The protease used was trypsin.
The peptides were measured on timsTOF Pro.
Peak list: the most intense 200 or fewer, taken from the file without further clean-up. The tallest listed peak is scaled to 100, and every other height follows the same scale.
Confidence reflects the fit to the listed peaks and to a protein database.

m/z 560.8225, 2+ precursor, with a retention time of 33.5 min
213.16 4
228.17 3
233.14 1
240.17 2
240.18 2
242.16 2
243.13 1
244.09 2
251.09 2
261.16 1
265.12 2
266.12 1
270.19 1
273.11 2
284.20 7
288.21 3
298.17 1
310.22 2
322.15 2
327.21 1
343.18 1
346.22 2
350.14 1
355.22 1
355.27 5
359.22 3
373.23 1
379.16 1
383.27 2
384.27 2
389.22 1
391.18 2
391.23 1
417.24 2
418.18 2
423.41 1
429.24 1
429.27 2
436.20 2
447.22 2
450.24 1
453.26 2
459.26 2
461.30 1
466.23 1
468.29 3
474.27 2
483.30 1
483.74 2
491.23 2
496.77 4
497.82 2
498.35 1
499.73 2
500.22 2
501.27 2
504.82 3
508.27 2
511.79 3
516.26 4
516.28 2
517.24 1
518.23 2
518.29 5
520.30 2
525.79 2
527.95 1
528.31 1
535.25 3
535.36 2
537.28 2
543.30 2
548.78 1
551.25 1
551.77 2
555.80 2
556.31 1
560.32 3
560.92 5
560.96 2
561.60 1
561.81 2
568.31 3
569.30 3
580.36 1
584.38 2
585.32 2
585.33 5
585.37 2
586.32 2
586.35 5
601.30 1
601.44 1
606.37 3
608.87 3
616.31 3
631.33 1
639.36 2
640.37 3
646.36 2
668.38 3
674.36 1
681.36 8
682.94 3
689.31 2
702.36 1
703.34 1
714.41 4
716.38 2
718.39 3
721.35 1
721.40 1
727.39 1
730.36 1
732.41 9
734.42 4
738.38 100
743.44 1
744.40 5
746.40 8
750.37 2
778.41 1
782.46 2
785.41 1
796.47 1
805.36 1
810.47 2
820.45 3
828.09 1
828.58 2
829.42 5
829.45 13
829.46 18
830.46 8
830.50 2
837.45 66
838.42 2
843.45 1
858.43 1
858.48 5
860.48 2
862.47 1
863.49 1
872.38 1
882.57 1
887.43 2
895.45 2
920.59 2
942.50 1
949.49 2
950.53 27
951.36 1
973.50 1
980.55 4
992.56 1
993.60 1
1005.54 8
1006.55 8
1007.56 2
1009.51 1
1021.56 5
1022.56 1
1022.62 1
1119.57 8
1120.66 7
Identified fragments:
y4 417.24
y5 518.29
y6 681.36
y7 738.38
y8 837.45
y9 950.53
y10 1021.56
b3 284.20
b4 383.27
y5-NH3 501.27
y7-NH3 721.35
b6-H2O 585.33
a4 355.27
internal LV 213.16
internal YT 265.12
internal YTN 379.16
y10 13C 1022.56
Best match: VALVGYTNVGK
Confidence in the match: 0.99
Mods: none
Calculated monoisotopic mass: 1119.6288 Da
Mass error: +1.5 ppm
Intensity explained: 41%
Bond coverage: 7 of 10
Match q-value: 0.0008